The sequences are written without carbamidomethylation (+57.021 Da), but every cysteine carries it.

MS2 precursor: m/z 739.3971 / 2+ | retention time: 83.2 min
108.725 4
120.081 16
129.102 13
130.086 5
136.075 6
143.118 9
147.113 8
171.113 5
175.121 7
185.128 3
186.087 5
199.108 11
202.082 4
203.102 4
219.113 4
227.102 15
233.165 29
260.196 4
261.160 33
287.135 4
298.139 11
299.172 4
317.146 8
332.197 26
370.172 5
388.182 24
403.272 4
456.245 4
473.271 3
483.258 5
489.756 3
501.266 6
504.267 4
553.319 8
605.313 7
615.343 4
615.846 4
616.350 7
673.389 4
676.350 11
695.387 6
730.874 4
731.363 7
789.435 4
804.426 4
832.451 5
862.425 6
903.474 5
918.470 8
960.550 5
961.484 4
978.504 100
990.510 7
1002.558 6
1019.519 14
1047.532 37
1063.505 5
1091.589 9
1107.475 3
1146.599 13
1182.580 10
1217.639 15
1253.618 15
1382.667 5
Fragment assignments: 147.113 [y1 +K]; 504.267 [y4 +DLE]; 605.313 [y5 +T]; 676.350 [y6 +A]; 789.435 [y7 +L]; 903.474 [y8 +N]; 990.510 [y9 +S]; 1047.532 [y10 +G]; 1146.599 [y11 +V]; 1217.639 [y12 +A]; 261.160 [b2 +LF]; 332.197 [b3 +A]; 129.102 [y1-H2O]; 130.086 [y1-NH3]; 233.165 [a2]; 299.172 [int. NLA]; 120.081 [imm F]
Proposed peptide: LFAVGSNLATDLEK
Chance of being right: 0.98
Modified residues: none; Molecular formula: C66H108N16O22; Mass error: -1.9 ppm; Backbone bonds with an ion: 10 of 13; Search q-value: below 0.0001; Neutral mass: 1476.780 Da; Order not fixed by the main ion series: L1-F2, D11-E13
Likely interfering peptide: TTNALPGEFPYLR/2 at m/z 739.89, with 175.121 [y1]; 203.102 [b2]; 317.146 [b3]; 388.182 [b4]; 501.266 [b5]; 695.387 [y5]; 978.504 [y8]; 1091.589 [y9]

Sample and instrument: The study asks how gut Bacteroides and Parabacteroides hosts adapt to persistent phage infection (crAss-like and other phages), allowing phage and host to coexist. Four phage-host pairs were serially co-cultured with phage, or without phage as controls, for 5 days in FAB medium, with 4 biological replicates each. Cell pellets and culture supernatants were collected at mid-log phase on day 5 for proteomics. The proteins were cleaved with trypsin. The peptide ions were fragmented by HCD; the mass spectrometer was Orbitrap Exploris 480.